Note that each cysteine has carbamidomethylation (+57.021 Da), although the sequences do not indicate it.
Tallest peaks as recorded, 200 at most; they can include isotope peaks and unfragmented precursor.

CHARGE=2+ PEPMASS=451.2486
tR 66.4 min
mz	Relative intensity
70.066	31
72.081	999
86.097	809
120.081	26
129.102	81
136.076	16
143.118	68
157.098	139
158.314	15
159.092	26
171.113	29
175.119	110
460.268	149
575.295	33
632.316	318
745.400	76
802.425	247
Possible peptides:
1. VGLGDWVR (prob. 99%)
PTMs: none
Theoretical neutral mass: 900.4818 Da
Cleavages seen: 6 of 7
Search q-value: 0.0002
Residues the ladder does not order: W6-V7
Explained peaks: y1 at 175.119, y3 at 460.268, y4 at 575.295, y5 at 632.316, y6 at 745.400, y7 at 802.425, b2 at 157.098, a2 at 129.102, internal-GL-CO at 143.118, internal-GL at 171.113, immonium V at 72.081, immonium L/I at 86.097, immonium W at 159.092

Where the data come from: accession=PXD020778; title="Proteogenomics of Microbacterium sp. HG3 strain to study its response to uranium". The sample is from Microbacterium sp. The sample: strain: HG3. Digested with trypsin. Instrument = Q Exactive HF.